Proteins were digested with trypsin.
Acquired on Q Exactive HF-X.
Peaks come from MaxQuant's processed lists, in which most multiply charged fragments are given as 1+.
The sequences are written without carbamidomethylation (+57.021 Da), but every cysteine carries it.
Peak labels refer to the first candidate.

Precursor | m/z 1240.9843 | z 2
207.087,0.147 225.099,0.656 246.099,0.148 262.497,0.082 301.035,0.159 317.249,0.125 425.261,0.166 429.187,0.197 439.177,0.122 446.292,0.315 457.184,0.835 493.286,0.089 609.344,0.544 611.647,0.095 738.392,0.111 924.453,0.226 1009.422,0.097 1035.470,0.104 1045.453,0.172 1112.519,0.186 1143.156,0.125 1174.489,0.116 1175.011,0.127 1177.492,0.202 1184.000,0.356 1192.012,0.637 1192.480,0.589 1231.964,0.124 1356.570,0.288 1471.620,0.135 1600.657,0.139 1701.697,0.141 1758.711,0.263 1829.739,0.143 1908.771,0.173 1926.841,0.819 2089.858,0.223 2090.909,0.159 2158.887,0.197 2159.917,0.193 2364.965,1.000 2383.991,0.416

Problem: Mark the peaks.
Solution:
ion	m/z
b2-H2O	207.09
b2	225.10
y3	425.26
b4-H3PO4	457.18
y5	609.34
y6	738.39
y8	924.45
y19++	1045.45
y10	1112.52
p-H3PO4++	1192.01
p-H2O++	1231.96
y12	1356.57
y13	1471.62
y14	1600.66
y15	1701.70
y16	1758.71
y17	1829.74
y18-H2O	1908.77
y18	1926.84
y19	2089.86
y20-H3PO4	2158.89

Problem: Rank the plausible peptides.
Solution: HSS(+79.97)YPAGTEDDEGMGEEPSPFR(+6.02) [strong] or HS(+79.97)SYPAGTEDDEGMGEEPSPFR(+6.02) [very weak]
Same sequence; the site is what is uncertain.

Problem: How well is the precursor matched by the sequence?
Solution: The calculated value is m/z 1240.9858, and the resulting error is -1.2 ppm.

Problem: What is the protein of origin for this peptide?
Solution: Bcl2-associated agonist of cell death (BAD, Q92934), residues 73 to 94.